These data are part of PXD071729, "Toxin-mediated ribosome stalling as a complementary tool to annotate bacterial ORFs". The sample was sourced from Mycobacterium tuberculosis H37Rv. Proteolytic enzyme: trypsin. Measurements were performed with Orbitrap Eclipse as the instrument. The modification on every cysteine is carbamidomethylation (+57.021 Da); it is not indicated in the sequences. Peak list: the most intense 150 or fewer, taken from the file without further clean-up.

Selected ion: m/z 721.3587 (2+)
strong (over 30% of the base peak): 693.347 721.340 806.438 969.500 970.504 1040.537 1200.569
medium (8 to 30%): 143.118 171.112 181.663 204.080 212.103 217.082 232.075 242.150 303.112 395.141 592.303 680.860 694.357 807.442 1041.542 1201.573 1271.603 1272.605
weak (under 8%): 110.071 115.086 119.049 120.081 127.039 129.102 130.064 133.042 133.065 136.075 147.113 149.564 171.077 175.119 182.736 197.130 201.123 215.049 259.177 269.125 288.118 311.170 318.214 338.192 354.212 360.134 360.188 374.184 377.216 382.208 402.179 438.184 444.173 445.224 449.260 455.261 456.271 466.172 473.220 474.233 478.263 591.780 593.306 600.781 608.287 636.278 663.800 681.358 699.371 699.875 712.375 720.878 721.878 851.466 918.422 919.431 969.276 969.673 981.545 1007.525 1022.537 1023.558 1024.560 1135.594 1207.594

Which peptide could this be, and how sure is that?
GIACAYLTNTTTR
Match confidence: 99%

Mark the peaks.
- 133.042: imm. C(cam)
- 136.075: imm. Y
- 143.118: a2
- 171.112: b2
- 175.119: y1
- 204.080: int. AC-CO
- 232.075: int. AC
- 242.150: b3
- 303.112: int. ACA
- 360.188: y3-NH3
- 374.184: a4
- 377.216: y3
- 395.141: int. CAY
- 402.179: b4
- 445.224: a5
- 466.172: int. ACAY
- 473.220: b5
- 478.263: y4
- 591.780: y10-H2O²⁺
- 592.303: y5
- 593.306: y5 iso1
- 600.781: y10²⁺
- 608.287: a6
- 636.278: b6
- 693.347: y6
- 806.438: y7
- 807.442: y7 iso1
- 969.500: y8
- 970.504: y8 iso1
- 1022.537: y9-H2O
- 1040.537: y9
- 1041.542: y9 iso1
- 1200.569: y10
- 1201.573: y10 iso1
- 1271.603: y11
- 1272.605: y11 iso1

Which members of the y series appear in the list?
y1, y3, y4, y5, y6, y7, y8, y9, y10 and y11.

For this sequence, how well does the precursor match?
From the calculated m/z, 721.3588, an error of -0.2 ppm follows.

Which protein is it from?
Haloacid dehalogenase-like hydrolase domain-containing protein 2 (Rv1225c, O33221), residues 40 to 52.